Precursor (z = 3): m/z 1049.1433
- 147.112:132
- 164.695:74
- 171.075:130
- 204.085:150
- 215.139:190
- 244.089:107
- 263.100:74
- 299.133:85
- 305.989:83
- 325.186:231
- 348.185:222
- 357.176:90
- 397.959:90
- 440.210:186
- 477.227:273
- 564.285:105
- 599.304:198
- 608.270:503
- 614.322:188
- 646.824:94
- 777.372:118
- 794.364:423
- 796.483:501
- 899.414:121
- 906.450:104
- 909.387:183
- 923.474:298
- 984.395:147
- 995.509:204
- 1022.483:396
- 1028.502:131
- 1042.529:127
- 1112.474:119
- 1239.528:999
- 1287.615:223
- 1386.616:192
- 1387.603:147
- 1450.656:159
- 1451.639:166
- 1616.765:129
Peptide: ELLENPVQPINDM(+15.99)SYFGC(+57.02)LDSVMENSK - highly likely, 90%
Formula: C134H209N33O48S3
Precursor error: -0.3 ppm
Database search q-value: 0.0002
Protein's organism: Homo sapiens
Observed mass: 3144.408 Da
Order taken from the database: E1-N5, P6-Q8, P9-Y15, G17-C18, S21-V22, N25-S26
What each peak is: 1239.53 y11, 608.27 y5, 794.36 y7, 1022.48 y9, 923.47 b8, 477.23 y4, 325.19 int. PVQ, 348.19 y3, 599.30 b5, 1386.62 y12, 215.14 a2, 440.21 int. ENPV, 909.39 y8, 147.11 y1, 244.09 int. EN, 906.45 b8-NH3, 357.18 int. LEN

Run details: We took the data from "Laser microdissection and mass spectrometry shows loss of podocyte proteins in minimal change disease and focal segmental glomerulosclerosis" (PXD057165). Biological source: Homo sapiens. Sample details: material: kidney glomeruli (laser-microdissected, FFPE biopsy); clinical group: control (time zero kidney transplant). Proteins were subjected to digestion with trypsin. Recorded on Q Exactive.